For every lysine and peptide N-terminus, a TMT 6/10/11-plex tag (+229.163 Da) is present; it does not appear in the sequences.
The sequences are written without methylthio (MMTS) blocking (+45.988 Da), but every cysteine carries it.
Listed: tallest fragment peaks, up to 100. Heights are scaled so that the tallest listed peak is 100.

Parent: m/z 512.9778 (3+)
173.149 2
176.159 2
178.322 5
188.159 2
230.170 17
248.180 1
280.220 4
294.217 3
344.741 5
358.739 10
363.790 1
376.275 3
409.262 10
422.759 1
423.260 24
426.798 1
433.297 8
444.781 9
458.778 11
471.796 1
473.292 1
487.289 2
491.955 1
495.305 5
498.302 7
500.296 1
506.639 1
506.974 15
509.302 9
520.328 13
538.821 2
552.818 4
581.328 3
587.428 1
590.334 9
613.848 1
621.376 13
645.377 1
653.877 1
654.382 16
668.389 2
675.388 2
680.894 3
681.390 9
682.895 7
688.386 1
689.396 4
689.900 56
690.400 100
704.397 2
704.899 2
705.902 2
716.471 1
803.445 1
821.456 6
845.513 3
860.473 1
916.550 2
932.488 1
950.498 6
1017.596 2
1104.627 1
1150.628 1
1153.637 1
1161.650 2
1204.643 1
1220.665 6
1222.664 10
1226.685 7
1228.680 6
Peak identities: 376.275 is y1+; 433.297 is y2+; 520.328 is y3+; 621.376 is y4+; 821.456 is y6+; 950.498 is y7+; 587.428 is b1+; 294.217 is b1++; 716.471 is b2+; 358.739 is b2++; 845.513 is b3+; 423.260 is b3++; 916.550 is b4+; 458.778 is b4++; 1017.596 is b5+; 509.302 is b5++; 1104.627 is b6+; 552.818 is b6++; 1161.650 is b7+; 581.328 is b7++; 675.388 is y5-NH3+; 803.445 is y6-H2O+; 932.488 is y7-H2O+; 500.296 is b5-H2O++; 506.974 is precursor-H2O+++; 230.170 is intact tag
Proposed peptide: KEEATSGK (99%)
Mass error: -0.8 ppm
Explained intensity: 34%
Bond coverage: 7 of 7
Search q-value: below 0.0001
Observed mass: 1535.912 Da

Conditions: Sample origin: Mus musculus. Recorded for this sample: strain: C57BL/6J; material: quadriceps muscle; extract: TiO2 phosphopeptide enrichment (acetyl-lysine flow-through); sex: female; mixed groups: young, aged, aged + Corylin, pooled reference. The peptides come from proteins digested with trypsin. Data acquired on Orbitrap Fusion Lumos.